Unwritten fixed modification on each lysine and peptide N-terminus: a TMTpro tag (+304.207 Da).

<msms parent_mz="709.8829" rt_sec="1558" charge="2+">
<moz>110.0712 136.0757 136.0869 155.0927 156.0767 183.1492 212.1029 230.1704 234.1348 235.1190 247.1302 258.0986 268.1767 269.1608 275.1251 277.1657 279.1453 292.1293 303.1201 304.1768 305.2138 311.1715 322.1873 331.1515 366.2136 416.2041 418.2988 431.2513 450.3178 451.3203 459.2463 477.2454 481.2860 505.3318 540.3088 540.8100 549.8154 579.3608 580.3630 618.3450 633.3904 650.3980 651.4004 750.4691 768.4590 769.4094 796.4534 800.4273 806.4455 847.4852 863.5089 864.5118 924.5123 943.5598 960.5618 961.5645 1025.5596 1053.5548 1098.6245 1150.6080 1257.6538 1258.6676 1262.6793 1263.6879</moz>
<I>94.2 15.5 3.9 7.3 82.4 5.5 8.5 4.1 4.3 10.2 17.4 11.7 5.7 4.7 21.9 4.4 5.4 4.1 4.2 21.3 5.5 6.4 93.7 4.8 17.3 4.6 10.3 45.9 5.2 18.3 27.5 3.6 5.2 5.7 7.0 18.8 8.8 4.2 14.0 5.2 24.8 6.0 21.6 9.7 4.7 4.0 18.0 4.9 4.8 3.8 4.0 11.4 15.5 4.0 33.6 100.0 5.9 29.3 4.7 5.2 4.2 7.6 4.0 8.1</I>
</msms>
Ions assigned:
156.08 → y1
269.16 → y2
366.21 → y3
418.30 → b1
505.33 → b2
633.39 → b3
796.45 → b4
924.51 → b5
1053.55 → b6
1150.61 → b7
1263.69 → b8
477.25 → y4-H2O
768.46 → a4
1025.56 → a6
110.07 → H immonium
136.08 → Y immonium
305.21 → cleaved tag
Proposed peptide: LSQYQEPIH
Estimated confidence: confident, 99%
Close rivals: none
Mods: only the fixed ones
Formula: C58[13C]7H100N14[15N]2O19
Matched intensity: 36%
Backbone bonds with an ion: 8 of 8
From protein: Propionyl-CoA carboxylase alpha chain, mitochondrial (Pcca, Q91ZA3)
Location: 413-421
Organism: Mus musculus
Observed mass: 1417.751 Da
Specificity: one end was not made by the enzyme
Stretches of unproven order: none

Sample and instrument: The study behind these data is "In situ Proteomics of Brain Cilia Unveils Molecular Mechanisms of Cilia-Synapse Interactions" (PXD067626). The sample derives from Mus musculus. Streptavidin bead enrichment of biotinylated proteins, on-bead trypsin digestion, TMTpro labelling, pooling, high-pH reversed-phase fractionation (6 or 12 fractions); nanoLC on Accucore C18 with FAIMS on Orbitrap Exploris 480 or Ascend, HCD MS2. Protein digestion was performed with trypsin. The spectra were recorded with HCD fragmentation.